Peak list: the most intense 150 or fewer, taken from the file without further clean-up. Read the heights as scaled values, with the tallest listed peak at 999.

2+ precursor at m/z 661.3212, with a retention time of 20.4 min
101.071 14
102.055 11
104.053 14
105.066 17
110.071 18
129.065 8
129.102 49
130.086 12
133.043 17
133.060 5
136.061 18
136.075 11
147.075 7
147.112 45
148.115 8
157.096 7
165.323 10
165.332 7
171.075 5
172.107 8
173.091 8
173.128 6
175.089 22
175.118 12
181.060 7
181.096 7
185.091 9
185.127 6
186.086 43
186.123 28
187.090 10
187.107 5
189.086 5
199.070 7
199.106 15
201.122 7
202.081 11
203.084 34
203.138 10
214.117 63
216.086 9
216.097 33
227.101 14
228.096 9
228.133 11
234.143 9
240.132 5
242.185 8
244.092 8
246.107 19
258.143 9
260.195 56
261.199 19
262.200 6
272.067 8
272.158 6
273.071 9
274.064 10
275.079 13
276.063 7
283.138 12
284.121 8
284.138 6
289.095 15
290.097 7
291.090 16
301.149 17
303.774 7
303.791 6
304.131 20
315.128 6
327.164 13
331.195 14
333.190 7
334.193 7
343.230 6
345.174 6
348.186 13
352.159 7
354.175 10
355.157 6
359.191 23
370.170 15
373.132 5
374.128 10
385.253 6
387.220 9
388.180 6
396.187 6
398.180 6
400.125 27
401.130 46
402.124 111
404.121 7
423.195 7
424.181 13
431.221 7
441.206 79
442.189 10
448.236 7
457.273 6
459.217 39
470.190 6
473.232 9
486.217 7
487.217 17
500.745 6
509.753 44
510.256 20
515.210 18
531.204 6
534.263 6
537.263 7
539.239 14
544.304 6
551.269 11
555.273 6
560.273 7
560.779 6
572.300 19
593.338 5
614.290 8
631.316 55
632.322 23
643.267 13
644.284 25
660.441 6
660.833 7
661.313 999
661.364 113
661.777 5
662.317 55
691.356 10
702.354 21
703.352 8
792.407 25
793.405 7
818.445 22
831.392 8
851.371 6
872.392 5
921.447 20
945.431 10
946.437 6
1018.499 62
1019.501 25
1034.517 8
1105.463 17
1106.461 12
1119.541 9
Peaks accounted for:
imm. Q 101.071
imm. E 102.055
imm. M 104.053
y1-H2O 129.102
y1-NH3 130.086
y1 147.112
y1 isotope 148.115
a2 175.089
b2 203.084
y2-H2O 242.185
y2 260.195
y2 isotope 261.199
y2 2nd isotope 262.200
b3 304.131
y9-H2O++ 500.745
y9++ 509.753
y9++ isotope 510.256
y10-H2O++ 551.269
y10++ 560.273
y10++ isotope 560.779
prec++ 661.313
y6 691.356
y7 792.407
y7 isotope 793.405
y8 921.447
y9 1018.499
y9 isotope 1019.501
y10 1119.541
Peptide: MATPETSQSEIK
Est. probability: 0.90
Competing matches: none in contention
Source protein: Uncharacterized protein LOC116304415 (LOC116304415, A0A6P8IV47); Location: 876-887; Neutral mass: 1320.628 Da; Peptide ends: one end was not made by the enzyme; Order not fixed by the main ion series: M1-A2, S7-E10

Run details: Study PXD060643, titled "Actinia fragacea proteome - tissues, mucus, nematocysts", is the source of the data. Species of origin: Actinia fragacea. Experimental condition: extract: SDT buffer protein extract, trypsin digest. The protein sample was treated with trypsin for digestion. The instrument in this experiment was Q Exactive HF; ions were fragmented by HCD.